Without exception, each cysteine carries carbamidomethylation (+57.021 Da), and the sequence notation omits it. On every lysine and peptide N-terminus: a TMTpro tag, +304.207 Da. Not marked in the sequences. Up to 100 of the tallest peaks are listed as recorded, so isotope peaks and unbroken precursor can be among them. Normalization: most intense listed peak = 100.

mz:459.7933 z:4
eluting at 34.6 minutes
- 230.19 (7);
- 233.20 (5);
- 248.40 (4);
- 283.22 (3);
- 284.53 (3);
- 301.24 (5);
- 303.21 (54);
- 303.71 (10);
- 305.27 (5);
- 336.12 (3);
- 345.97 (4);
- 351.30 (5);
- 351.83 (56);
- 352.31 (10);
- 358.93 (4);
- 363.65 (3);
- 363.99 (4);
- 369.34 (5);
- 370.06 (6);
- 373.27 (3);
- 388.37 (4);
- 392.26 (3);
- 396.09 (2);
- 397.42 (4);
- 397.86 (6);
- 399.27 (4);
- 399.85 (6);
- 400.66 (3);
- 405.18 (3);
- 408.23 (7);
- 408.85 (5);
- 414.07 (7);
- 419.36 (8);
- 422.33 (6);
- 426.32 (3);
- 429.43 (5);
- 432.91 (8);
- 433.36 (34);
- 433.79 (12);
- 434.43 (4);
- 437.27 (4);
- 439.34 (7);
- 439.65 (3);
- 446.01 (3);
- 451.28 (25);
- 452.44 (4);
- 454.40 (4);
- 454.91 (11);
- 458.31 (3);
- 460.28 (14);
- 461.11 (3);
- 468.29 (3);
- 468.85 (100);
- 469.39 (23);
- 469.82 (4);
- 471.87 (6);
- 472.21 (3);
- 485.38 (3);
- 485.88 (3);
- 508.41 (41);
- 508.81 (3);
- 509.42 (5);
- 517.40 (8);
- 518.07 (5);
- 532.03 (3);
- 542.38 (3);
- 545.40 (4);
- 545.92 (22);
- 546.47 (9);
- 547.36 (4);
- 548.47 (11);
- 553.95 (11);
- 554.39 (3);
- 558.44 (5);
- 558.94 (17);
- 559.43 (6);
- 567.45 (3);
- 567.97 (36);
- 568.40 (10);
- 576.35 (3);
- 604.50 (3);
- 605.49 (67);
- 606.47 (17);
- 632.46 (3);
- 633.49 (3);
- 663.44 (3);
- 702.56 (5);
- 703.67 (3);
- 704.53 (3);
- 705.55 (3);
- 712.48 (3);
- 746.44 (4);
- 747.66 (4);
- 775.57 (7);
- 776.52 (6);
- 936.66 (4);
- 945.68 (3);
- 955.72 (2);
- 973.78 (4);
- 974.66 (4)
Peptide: KGAAPTPPGK, secure, 99%
Theoretical neutral mass: 1835.1451 Da; Intensity explained: 48%; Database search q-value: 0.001; Protein: Treacle protein (TCOF1, Q13428); Location: 909-918; Organism: Homo sapiens; Measured neutral mass: 1835.144 Da; Residues whose order the peaks leave open: K1-A3, P5-T6
Annotation: 451.28 y1, 508.41 y2, 605.49 y3, 303.21 y3++, 702.56 y4, 351.83 y4++, 433.79 b3++, 936.66 b4, 468.85 b4++, 567.97 b6++, 558.94 b6-H2O++, 452.44 y1 isotope, 606.47 y3 isotope

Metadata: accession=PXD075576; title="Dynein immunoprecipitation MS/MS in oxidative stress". Organism(s): Homo sapiens. Proteins were cut into peptides with trypsin. The spectra come from Orbitrap Eclipse, and fragmentation was by HCD. Low-resolution MS/MS; allow 0.5 m/z on fragment masses.